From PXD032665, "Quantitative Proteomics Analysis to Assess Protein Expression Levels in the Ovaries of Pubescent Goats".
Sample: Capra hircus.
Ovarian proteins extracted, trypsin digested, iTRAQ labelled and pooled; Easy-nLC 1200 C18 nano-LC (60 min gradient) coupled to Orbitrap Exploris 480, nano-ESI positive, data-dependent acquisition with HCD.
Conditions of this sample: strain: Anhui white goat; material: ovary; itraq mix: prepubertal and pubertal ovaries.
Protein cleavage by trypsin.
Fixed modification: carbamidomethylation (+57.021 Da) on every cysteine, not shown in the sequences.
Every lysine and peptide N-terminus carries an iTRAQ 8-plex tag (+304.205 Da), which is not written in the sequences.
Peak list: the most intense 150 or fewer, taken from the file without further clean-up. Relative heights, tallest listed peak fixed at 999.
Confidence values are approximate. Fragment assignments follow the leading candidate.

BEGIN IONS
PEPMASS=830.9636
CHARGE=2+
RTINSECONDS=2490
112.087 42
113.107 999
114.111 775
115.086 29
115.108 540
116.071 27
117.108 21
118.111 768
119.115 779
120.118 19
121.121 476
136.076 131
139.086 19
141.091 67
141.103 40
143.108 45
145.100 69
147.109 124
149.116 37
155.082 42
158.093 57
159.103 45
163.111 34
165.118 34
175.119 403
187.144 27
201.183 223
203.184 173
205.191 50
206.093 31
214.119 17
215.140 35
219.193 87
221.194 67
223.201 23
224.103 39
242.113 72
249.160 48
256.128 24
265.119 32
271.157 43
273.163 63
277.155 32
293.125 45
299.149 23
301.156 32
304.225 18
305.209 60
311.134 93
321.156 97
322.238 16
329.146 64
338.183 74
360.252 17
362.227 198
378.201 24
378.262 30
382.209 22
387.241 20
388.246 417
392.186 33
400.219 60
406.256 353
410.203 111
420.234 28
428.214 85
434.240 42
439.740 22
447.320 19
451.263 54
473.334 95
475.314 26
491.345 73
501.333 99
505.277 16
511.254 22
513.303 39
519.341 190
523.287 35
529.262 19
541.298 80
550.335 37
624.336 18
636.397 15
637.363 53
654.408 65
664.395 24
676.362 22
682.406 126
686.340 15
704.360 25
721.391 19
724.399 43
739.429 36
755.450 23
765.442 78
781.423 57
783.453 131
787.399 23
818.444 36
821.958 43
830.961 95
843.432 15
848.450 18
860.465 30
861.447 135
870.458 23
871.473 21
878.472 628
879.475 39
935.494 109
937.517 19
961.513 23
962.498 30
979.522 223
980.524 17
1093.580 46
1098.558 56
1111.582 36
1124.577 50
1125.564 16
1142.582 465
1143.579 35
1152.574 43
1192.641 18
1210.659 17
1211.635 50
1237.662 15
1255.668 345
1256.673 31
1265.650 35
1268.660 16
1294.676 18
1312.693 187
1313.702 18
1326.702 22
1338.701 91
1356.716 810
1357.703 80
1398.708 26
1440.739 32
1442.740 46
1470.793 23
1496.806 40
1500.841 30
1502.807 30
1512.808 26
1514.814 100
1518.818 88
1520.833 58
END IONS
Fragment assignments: 112.087 -> imm. R-NH3 | 113.107 -> tag reporter | 114.111 -> tag reporter | 115.108 -> tag reporter | 117.108 -> tag reporter | 118.111 -> tag reporter | 119.115 -> tag reporter | 120.118 -> tag reporter | 121.121 -> tag reporter | 136.076 -> imm. Y | 155.082 -> internal PG | 158.093 -> y1-NH3 | 175.119 -> y1 | 224.103 -> internal PGS-H2O | 242.113 -> internal PGS | 249.160 -> internal IY-CO | 256.128 -> internal TPG | 265.119 -> internal YT | 277.155 -> internal IY | 305.209 -> intact tag | 321.156 -> y2-NH3 | 329.146 -> internal PGSS | 338.183 -> y2 | 378.201 -> internal IYT | 378.262 -> a1 | 382.209 -> y7-H2O^2+ | 406.256 -> b1 | 428.214 -> internal PGSSV | 434.240 -> y3-NH3 | 439.740 -> y8^2+ | 451.263 -> y3 | 491.345 -> a2 | 501.333 -> b2-H2O | 519.341 -> b2 | 541.298 -> internal PGSSVL | 550.335 -> y4 | 637.363 -> y5 | 654.408 -> a3 | 664.395 -> b3-H2O | 682.406 -> b3 | 724.399 -> y6 | 765.442 -> b4-H2O | 781.423 -> y7 | 783.453 -> b4 | 821.958 -> precursor-H2O^2+ | 830.961 -> precursor^2+ | 860.465 -> y8-H2O | 861.447 -> y8-NH3 | 878.472 -> y8 | 879.475 -> y8 13C | 937.517 -> b6 | 961.513 -> y9-H2O | 962.498 -> y9-NH3 | 979.522 -> y9 | 980.524 -> y9 13C | 1093.580 -> b8-H2O | 1111.582 -> b8 | 1124.577 -> y10-H2O | 1125.564 -> y10-NH3 | 1142.582 -> y10 | 1143.579 -> y10 13C | 1192.641 -> b9-H2O | 1210.659 -> b9 | 1237.662 -> y11-H2O | 1255.668 -> y11 | 1256.673 -> y11 13C
Likeliest peptide: TIYTPGSSVLYR
Posterior probability: 0.99
Modifications: only the fixed ones
Elemental formula: C69[13C]7H121N18[15N]O22
Monoisotopic mass: 1659.9139 Da
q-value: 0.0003
Neutral mass: 1659.913 Da
Order taken from the database: none